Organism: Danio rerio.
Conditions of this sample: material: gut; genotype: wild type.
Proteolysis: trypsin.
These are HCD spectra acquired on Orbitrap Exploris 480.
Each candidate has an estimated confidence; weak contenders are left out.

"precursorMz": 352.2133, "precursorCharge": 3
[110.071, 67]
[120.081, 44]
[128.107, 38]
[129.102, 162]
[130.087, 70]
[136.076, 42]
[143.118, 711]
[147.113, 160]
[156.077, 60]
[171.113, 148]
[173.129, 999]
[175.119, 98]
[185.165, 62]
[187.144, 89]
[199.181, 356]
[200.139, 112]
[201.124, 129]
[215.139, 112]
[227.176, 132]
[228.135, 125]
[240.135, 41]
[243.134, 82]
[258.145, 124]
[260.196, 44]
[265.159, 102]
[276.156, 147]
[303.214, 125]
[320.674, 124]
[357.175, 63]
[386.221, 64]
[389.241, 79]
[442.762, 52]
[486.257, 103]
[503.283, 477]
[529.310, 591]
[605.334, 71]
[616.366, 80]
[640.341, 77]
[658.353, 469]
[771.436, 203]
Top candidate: AVIIEPEKR
Conf.: 99%
Modified residues: none
Elemental formula: C47H83N13O14
Calculated monoisotopic mass: 1053.6182 Da
Precursor mass error: -0.2 ppm
Explained intensity: 53%
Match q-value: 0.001
Measured neutral mass: 1053.618 Da
Residues whose order the peaks leave open: A1-V2, P6-E7
What each peak is: y1 175.119 | y2 303.214 | y4 529.310 | y4++ 265.159 | y5 658.353 | y6 771.436 | y6++ 386.221 | y7++ 442.762 | b2 171.113 | y5-H2O 640.341 | y5-H2O++ 320.674 | a2 143.118 | II-CO internal 199.181 | IE-CO internal 215.139 | II internal 227.176 | EK-H2O internal 240.135 | IE internal 243.134 | EK internal 258.145